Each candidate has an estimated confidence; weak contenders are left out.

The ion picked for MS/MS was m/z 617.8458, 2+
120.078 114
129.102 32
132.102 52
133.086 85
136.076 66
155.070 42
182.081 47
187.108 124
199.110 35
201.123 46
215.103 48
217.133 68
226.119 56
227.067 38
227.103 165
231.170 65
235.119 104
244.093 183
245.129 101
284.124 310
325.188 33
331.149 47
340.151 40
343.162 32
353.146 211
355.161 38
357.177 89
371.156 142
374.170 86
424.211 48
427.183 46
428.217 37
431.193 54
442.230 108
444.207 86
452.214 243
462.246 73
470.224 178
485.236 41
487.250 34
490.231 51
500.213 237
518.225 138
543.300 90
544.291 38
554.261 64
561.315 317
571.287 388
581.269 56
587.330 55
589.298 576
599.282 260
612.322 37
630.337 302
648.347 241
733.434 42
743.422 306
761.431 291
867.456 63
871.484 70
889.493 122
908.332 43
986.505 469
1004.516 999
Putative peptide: HPNIVSLQDVL
Conf.: 99%
Modified residues: none | Precursor mass error: +4.3 ppm | Explained intensity: 49% | Bond coverage: 8 of 10 | Protein match: Cyclin-dependent kinase 1 (CDK1, P06493) | Organism: Homo sapiens | Neutral mass: 1233.677 Da | Order not fixed by the main ion series: H1-P2, N3-I4
Fragment annotation:
120.078 114 n/a
129.102 32 n/a
132.102 52 y1
133.086 85 n/a
136.076 66 n/a
155.070 42 n/a
182.081 47 n/a
187.108 124 internal VS
199.110 35 n/a
201.123 46 internal SL
215.103 48 internal DV
217.133 68 n/a
226.119 56 n/a
227.067 38 n/a
227.103 165 n/a
231.170 65 y2
235.119 104 b2
244.093 183 internal QD
245.129 101 n/a
284.124 310 n/a
325.188 33 internal PNI
331.149 47 b3-H2O
340.151 40 n/a
343.162 32 internal QDV
353.146 211 n/a
355.161 38 n/a
357.177 89 internal LQD
371.156 142 n/a
374.170 86 n/a
424.211 48 n/a
427.183 46 n/a
428.217 37 n/a
431.193 54 n/a
442.230 108 n/a
444.207 86 internal SLQD
452.214 243 n/a
462.246 73 b4
470.224 178 n/a
485.236 41 n/a
487.250 34 n/a
490.231 51 n/a
500.213 237 n/a
518.225 138 n/a
543.300 90 b5-H2O
544.291 38 b5-NH3
554.261 64 n/a
561.315 317 b5
571.287 388 n/a
581.269 56 n/a
587.330 55 n/a
589.298 576 n/a
599.282 260 n/a
612.322 37 n/a
630.337 302 b6-H2O
648.347 241 b6
733.434 42 a7
743.422 306 b7-H2O
761.431 291 b7
867.456 63 n/a
871.484 70 b8-H2O
889.493 122 b8
908.332 43 n/a
986.505 469 b9-H2O
1004.516 999 b9

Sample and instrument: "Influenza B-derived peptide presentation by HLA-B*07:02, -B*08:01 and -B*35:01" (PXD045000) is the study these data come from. Origin (species): Homo sapiens. Experimental condition: strain: C1R.B*35:01; material: B-lymphoblastoid cells; genotype: transfected with HLA-B*35:01; treatment: uninfected; extract: HLA class I peptides immunopurified with W6/32 antibody; fraction: pool 2. Note that the peptides were measured with no protease digestion. Instrument of acquisition: Q Exactive.